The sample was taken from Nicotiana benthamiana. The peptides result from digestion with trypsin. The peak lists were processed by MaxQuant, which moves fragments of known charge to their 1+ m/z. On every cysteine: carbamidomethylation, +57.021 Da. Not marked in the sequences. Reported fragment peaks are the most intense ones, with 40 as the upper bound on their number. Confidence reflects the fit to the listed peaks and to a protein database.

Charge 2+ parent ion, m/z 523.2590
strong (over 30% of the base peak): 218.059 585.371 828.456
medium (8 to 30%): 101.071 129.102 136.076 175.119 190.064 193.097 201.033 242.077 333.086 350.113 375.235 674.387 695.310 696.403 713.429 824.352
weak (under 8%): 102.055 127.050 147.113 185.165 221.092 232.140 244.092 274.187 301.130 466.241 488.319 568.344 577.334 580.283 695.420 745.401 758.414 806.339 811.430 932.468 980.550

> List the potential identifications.
GCDQPLTVR (99%)

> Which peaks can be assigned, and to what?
[(175.12, "y1"), (274.19, "y2"), (375.24, "y3"), (488.32, "y4"), (585.37, "y5"), (713.43, "y6"), (828.46, "y7"), (218.06, "b2"), (333.09, "b3"), (568.34, "y5-NH3"), (695.42, "y6-H2O"), (696.40, "y6-NH3"), (811.43, "y7-NH3"), (190.06, "a2"), (244.09, "int(DQ)"), (101.07, "immonium Q")]